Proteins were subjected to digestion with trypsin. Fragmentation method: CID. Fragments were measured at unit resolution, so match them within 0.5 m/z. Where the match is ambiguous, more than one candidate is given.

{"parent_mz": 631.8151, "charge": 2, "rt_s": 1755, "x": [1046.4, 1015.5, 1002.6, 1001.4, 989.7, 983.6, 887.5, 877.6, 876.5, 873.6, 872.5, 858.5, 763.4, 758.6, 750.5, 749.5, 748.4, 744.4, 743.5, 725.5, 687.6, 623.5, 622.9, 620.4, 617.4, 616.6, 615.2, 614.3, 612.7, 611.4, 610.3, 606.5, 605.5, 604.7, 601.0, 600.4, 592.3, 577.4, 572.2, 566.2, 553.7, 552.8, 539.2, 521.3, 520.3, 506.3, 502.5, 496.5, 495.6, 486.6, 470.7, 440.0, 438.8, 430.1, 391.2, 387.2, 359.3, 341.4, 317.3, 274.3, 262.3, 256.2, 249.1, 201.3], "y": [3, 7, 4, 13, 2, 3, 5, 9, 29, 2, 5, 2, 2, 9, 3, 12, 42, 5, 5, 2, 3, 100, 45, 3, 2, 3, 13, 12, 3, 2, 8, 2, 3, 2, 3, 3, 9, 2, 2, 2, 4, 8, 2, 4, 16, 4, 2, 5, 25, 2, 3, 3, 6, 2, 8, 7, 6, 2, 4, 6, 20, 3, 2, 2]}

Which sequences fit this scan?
{"GTDIKLDEESR": "confident, 99%"}

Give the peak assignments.
prec-H2O++ (622.9), y6+ (748.4), y7+ (876.5), y8++ (495.6), y2+ (262.3), y4+ (520.3), b9+ (1001.4), y6+ isotope (749.5), y7+ isotope (877.6), y3+ (391.2), y9++ (552.8), b4+ (387.2), b3+ (274.3), y7++ (438.8), a4+ (359.3), b7+ (743.5), b8+ (872.5), b9+ isotope (1002.6), y4+ isotope (521.3), b3-H2O+ (256.2), b9-H2O+ (983.6), y7-H2O+ (858.5), b7-H2O+ (725.5), b8+ isotope (873.6)

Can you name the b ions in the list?
b3, b4, b7, b8 and b9.

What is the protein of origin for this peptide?
Protein translocase subunit SecA (secA, A0A1M5ZS08, Butyrivibrio fibrisolvens), residues 510 to 520.

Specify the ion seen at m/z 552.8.
The annotation at m/z 552.8 is y9++, which stands for the last 9 residues (DIKLDEESR), charge 2+.